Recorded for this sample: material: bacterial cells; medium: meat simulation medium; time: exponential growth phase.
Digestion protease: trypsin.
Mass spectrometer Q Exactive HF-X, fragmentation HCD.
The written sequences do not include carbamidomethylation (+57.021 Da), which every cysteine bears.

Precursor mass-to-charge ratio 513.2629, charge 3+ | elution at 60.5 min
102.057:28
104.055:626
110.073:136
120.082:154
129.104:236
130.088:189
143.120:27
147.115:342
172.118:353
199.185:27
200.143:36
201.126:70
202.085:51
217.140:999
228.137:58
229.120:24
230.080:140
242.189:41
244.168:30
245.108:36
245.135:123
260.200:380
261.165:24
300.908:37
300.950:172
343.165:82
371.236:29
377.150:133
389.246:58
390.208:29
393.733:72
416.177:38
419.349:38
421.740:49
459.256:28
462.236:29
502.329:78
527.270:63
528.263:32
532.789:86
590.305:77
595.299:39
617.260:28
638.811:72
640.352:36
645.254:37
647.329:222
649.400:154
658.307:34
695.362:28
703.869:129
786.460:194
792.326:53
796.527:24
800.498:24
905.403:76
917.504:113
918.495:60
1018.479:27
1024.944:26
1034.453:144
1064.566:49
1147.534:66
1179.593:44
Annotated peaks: 102.057: imm E, 104.055: imm M, 110.073: imm H, 120.082: imm F, 129.104: y(1)-H2O+, 130.088: y(1)-NH3+, 147.115: y(1)+, 200.143: internal LN-CO, 202.085: internal ND-CO, 217.140: a(2)+, 228.137: internal LN, 230.080: internal ND, 242.189: y(2)-H2O+, 245.135: b(2)+, 260.200: y(2)+, 261.165: internal FI, 343.165: internal LND, 371.236: y(3)-H2O+, 377.150: internal NDF, 389.246: y(3)+, 390.208: internal FIE, 393.733: y(6)++, 459.256: y(7)++, 502.329: y(4)+, 527.270: internal HFIE, 532.789: y(8)++, 590.305: y(9)++, 638.811: y(10)-NH3++, 647.329: y(10)++, 649.400: y(5)+, 695.362: y(11)-NH3++, 703.869: y(11)++, 786.460: y(6)+, 917.504: y(7)+, 1064.566: y(8)+, 1179.593: y(9)+
Best hit: MLNDFMHFIEIK
Match confidence: 99%
Alternatives: none
Formula: C71H108N16O18S2
Calculated monoisotopic mass: 1536.7469 Da
Matched intensity: 76%
Bond coverage: 11 of 11
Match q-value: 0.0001
Observed mass: 1536.767 Da